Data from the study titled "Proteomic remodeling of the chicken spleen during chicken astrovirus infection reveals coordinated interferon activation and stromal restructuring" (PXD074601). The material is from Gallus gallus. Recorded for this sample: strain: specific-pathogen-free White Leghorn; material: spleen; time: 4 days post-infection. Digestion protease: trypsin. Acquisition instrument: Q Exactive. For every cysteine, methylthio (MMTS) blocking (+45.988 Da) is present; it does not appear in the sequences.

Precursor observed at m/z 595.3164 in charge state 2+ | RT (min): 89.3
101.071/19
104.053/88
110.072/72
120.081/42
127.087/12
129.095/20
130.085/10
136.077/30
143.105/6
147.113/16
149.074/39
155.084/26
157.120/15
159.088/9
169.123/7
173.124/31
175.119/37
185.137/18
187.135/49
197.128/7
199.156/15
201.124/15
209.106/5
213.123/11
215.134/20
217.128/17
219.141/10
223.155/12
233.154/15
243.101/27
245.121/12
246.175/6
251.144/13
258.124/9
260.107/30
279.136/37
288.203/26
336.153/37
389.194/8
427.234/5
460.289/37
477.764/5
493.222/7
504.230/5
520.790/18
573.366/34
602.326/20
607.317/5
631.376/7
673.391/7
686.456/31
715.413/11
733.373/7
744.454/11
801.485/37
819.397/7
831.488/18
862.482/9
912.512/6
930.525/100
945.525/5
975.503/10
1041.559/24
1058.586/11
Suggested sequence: MQEDLITLAR - confident, 99%
PTMs: none | Formula: C50H88N14O17S | Precursor error: +0.8 ppm | Share of listed intensity explained: 33% | Backbone bonds with an ion: 6 of 9
Ions assigned: {"immonium Q": 101.071, "immonium M": 104.053, "y1+": 175.119, "b2+": 260.107, "y4+": 460.289, "y9-H2O++": 520.790, "y6+": 686.456, "y7+": 801.485, "y8-H2O+": 912.512, "y8+": 930.525, "y9-NH3+": 1041.559, "y9+": 1058.586}